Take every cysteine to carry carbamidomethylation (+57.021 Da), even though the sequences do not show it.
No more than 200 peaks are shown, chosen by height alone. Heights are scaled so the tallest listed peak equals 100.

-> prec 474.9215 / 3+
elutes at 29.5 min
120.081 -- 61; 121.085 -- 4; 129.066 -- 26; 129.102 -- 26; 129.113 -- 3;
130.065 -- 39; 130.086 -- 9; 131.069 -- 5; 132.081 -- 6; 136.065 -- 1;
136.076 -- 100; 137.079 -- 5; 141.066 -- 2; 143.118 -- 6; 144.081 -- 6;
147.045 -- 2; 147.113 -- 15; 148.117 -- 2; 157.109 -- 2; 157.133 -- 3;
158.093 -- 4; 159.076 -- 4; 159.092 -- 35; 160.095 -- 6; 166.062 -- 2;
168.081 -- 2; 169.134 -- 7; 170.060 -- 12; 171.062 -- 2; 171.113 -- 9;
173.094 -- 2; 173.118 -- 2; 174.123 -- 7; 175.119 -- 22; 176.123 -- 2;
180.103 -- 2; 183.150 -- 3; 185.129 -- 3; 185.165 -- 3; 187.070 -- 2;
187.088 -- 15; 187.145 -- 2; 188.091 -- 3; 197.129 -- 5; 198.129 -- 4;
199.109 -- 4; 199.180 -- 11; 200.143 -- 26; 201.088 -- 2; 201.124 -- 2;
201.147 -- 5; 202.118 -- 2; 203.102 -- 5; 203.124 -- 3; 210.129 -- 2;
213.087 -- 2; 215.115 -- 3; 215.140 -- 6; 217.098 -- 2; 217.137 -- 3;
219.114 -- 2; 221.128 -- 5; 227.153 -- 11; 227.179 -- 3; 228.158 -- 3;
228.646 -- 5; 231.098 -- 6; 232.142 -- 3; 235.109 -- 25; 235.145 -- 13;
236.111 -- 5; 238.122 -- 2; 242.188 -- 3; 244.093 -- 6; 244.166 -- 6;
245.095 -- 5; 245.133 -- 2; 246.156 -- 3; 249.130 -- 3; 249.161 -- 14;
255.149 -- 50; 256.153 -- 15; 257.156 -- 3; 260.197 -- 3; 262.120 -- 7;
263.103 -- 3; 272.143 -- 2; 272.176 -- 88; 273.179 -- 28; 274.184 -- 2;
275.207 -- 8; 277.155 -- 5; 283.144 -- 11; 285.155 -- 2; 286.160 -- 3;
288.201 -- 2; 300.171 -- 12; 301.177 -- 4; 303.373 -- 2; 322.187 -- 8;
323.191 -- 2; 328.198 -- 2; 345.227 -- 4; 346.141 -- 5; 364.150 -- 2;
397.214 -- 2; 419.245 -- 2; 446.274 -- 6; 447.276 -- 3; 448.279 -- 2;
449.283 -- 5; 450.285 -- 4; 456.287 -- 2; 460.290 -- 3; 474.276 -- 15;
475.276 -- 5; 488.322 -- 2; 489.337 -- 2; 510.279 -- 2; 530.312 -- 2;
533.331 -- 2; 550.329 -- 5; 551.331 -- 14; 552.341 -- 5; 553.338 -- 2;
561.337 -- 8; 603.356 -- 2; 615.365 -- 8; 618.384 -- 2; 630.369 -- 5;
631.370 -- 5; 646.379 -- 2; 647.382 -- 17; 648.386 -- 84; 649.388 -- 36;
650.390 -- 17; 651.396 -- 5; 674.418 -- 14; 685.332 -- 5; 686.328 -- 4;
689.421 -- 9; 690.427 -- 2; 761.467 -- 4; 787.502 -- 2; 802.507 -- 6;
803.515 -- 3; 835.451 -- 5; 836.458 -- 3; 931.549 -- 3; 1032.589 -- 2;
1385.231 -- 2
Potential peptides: {"GADFTEIAETIKK": "90%"}
Modifications: none
Elemental formula: C63H103N15O22
Theoretical neutral mass: 1421.7402 Da
Error: +1.7 ppm
Explained intensity: 14%
Bond coverage: 10 of 12
Stretches of unproven order: G1-A2, T10-I11
Ions assigned: 120.081 immonium F; 121.085 immonium F M+1; 129.066 b2; 129.102 y1-H2O; 130.086 y1-NH3; 147.113 y1; 148.117 y1 M+1; 244.093 b3; 275.207 y2; 489.337 y4; 618.384 y5; 689.421 y6; 690.427 y6 M+1; 802.507 y7; 803.515 y7 M+1; 931.549 y8; 1032.589 y9

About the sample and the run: The proteins had been digested by trypsin. Acquired on Q Exactive HF with HCD.